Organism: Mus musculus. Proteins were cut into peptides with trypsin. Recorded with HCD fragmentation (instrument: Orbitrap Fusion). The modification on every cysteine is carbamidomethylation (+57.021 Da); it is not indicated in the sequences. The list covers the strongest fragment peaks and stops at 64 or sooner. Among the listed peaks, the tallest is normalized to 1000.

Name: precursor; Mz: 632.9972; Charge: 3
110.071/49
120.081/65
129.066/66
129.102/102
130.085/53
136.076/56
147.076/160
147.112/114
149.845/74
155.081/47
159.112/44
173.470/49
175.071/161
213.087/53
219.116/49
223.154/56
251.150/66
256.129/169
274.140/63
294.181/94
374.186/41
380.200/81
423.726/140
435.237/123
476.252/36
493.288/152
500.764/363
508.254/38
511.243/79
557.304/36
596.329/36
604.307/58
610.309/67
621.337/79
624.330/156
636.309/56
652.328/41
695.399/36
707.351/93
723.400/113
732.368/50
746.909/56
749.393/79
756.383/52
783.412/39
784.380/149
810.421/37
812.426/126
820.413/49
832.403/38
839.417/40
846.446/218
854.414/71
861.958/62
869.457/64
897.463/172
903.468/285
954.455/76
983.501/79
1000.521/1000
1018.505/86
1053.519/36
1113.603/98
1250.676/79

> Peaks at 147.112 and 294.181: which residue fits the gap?
Observed difference: 147.069. Matching residue: phenylalanine (F). Residue mass: 147.068.

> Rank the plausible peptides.
SSVMK[+114.0429]HLPGPQQQAFK, 99%

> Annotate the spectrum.
1000.52 = y9 | 500.76 = y9++ | 903.47 = y8 | 846.45 = y7 | 897.46 = b7 | 256.13 = b3-H2O | 175.07 = b2 | 147.08 = a2 | 624.33 = int(MK[+114.0429]HL) | 493.29 = int(K[+114.0429]HL) | 784.38 = b6 | 423.73 = y7++ | 812.43 = y13++ | 147.11 = y1 | 129.10 = y1-H2O | 1113.60 = y10 | 294.18 = y2 | 983.50 = y9-NH3 | 1250.68 = y11 | 511.24 = int(MK[+114.0429]H) | 621.34 = y5 | 749.39 = y6 | 610.31 = int(VMK[+114.0429]H) | 251.15 = int(HL) | 120.08 = immonium F | 274.14 = b3 | 861.96 = y14++ | 604.31 = y5-NH3 | 223.15 = int(HL-CO) | 636.31 = int(PGPQQQ) | 746.91 = y12++ | 130.09 = y1-NH3 | 756.38 = a6 | 732.37 = y6-NH3 | 110.07 = immonium H | 155.08 = int(PG) | 374.19 = int(MK[+114.0429]) | 508.25 = int(PGPQQ) | 476.25 = y4-NH3 | 557.30 = y10++